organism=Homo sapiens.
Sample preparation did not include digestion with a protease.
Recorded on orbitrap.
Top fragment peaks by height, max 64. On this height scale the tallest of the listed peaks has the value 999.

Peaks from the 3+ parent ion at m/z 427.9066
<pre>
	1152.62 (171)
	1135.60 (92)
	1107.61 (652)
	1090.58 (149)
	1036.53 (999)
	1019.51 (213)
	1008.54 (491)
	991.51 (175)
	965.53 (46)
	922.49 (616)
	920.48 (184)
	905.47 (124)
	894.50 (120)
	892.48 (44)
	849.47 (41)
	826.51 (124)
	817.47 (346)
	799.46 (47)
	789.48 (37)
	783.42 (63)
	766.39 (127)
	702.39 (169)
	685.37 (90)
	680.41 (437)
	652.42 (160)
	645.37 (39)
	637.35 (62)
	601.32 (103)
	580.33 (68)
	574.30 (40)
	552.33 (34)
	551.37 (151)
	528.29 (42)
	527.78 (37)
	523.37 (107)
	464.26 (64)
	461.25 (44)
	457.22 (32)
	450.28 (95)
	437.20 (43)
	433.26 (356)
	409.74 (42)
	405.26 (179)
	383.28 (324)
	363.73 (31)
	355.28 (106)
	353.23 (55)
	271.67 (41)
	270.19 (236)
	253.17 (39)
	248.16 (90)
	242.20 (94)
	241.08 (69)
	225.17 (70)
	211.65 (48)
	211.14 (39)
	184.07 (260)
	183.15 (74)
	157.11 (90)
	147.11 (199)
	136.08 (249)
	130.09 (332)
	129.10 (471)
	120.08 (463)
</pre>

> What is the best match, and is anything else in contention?
- RLYFGERNVK: 99%

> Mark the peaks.
1036.53 → b(8)
1107.61 → a(9)
922.49 → b(7)
1008.54 → a(8)
129.10 → y(1)-H2O
120.08 → immonium F
433.26 → b(3)
130.09 → y(1)-NH3
136.08 → immonium Y
270.19 → b(2)
1019.51 → b(8)-NH3
147.11 → y(1)
405.26 → a(3)
702.39 → y(6)
766.39 → b(6)
905.47 → b(7)-NH3
894.50 → a(7)
242.20 → a(2)
1135.60 → b(9)
685.37 → y(6)-NH3
580.33 → b(4)
637.35 → b(5)
849.47 → y(7)
253.17 → b(2)-NH3
645.37 → y(5)
552.33 → a(4)
457.22 → internal GERN
Probable co-eluting peptide: RLLPAEHCITK, charge 3, m/z 427.58; its peaks: y(2) 248.16, b(3) 383.28, y(4) 464.26, b(5) 551.37, y(5) 601.32, b(6) 680.41, b(7) 817.47, b(8) 920.48